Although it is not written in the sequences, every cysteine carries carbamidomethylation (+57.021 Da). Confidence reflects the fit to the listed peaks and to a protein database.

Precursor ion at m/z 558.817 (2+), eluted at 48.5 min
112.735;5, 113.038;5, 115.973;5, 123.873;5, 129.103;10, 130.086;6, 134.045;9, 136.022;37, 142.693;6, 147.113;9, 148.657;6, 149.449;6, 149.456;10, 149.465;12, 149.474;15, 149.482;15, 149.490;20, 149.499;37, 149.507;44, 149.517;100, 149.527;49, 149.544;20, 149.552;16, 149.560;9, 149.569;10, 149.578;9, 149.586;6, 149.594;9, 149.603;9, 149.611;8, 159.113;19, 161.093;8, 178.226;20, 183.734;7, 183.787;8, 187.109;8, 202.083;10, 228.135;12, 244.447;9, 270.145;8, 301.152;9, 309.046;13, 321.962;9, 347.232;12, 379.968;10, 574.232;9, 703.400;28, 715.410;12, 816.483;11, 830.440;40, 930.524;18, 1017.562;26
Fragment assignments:
| m/z | ion |
|---|---|
| 147.113 | y1 |
| 347.232 | y3 |
| 703.400 | y6 |
| 816.483 | y7 |
| 930.524 | y8 |
| 1017.562 | y9 |
| 187.109 | b2 |
| 301.152 | b3 |
| 129.103 | y1-H2O |
| 130.086 | y1-NH3 |
| 159.113 | a2 |
Peptide matches:
  VSNLNIESIK [confident]
PTMs: none; Explained intensity: 19%; Bonds covered: 6 of 9; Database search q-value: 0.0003; Protein: HECT-type E3 ubiquitin transferase (PBANKA_0704500, A0A509AID3); Location: 6984-6993; Species: Plasmodium berghei; Measured neutral mass: 1115.619 Da; Order not fixed by the main ion series: N5-E7, S8-I9

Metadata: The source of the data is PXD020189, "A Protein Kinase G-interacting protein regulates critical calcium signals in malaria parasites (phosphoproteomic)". This one is from Plasmodium berghei ANKA. The study examines how the cGMP-dependent protein kinase PKG controls calcium signals in malaria parasites through its partner protein ICM1. Phosphoproteomic analysis in Plasmodium berghei gametocytes maps a densely phosphorylated ICM1 region whose phosphorylation depends on PKG activity. Sample conditions: strain: ANKA. Digestion: trypsin. Tandem mass spectra were obtained on Orbitrap Fusion Lumos.